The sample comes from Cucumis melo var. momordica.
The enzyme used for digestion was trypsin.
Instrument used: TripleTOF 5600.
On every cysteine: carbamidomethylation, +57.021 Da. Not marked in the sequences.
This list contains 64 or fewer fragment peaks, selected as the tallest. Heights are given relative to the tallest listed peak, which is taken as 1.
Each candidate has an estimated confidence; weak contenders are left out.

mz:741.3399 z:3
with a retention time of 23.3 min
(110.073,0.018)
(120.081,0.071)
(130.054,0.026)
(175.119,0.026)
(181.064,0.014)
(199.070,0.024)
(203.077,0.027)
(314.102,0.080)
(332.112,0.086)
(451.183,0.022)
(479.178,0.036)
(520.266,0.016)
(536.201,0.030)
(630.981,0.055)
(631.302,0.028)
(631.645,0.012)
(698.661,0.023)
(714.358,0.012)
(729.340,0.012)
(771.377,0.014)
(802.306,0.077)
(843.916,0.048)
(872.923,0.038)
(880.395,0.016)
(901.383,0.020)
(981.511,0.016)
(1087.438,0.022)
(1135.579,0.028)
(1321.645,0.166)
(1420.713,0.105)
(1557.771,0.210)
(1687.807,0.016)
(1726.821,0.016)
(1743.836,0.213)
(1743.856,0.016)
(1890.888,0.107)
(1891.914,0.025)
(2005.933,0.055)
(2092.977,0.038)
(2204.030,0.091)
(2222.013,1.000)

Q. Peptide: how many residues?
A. 19 residues in total.

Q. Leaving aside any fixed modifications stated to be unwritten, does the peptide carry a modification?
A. Yes, list acetylation on the N-terminus.

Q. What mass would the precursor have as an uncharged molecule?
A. The value is 2220.998 Da, the product of (m/z − 1.00728) and 3.

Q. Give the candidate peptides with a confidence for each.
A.
1. [Acetyl]-SSDFGEHVGEHAGRTYQFR 99%

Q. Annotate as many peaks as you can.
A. immonium H at 110.073, immonium F at 120.081, y1 at 175.119, b2-18 at 199.070, b3-18 at 314.102, b3 at 332.112, b8^2 at 451.183, b4 at 479.178, b5 at 536.201, y5 at 714.358, b7 at 802.306, y14^2 at 843.916, b8 at 901.383, b10 at 1087.438, y9 at 1135.579, y11 at 1321.645, y12 at 1420.713, y13 at 1557.771, y15-17 at 1726.821, y15 at 1743.836, y16 at 1890.888, y17 at 2005.933, y18 at 2092.977, parent at 2222.013

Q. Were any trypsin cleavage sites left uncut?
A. No cut occurred after R14, so the count is 1.

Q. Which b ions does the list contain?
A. b3, b4, b5, b7, b8 and b10.

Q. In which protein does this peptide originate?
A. Iron-sulfur binding oxidoreductase (E5676_scaffold202G002130, A0A5A7SHS8), residues 2 to 20.